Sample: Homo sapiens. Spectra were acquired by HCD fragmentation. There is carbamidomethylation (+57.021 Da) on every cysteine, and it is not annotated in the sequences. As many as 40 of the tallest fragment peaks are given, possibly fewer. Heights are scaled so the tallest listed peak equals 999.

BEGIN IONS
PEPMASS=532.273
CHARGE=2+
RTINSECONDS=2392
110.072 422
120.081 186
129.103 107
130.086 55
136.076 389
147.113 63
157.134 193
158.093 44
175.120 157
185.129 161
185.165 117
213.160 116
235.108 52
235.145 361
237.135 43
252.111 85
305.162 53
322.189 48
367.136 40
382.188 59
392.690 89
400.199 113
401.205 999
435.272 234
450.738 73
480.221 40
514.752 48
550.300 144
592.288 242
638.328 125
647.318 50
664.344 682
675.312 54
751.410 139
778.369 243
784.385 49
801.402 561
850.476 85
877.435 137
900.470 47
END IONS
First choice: YVHNDIFR
Confidence in the match: confident
Formula: C49H70N14O13
Matched intensity: 71%
Bond coverage: 7 of 7
Protein's organism: Homo sapiens
Neutral mass: 1062.531 Da
What each peak is: 401.205 [y6²⁺]; 664.344 [y5]; 801.402 [y6]; 110.072 [H immonium]; 136.076 [Y immonium]; 235.145 [a2]; 435.272 [y3]; 120.081 [F immonium]; 175.120 [y1]; 550.300 [y4]; 400.199 [b3]; 392.690 [y6-NH3²⁺]; 252.111 [int. HN]; 450.738 [y7²⁺]; 382.188 [b3-H2O]; 305.162 [y2-NH3]; 647.318 [y5-NH3]; 322.189 [y2]; 900.470 [y7]; 158.093 [y1-NH3]; 237.135 [int. VH]; 480.221 [int. HNDI]; 367.136 [int. HND]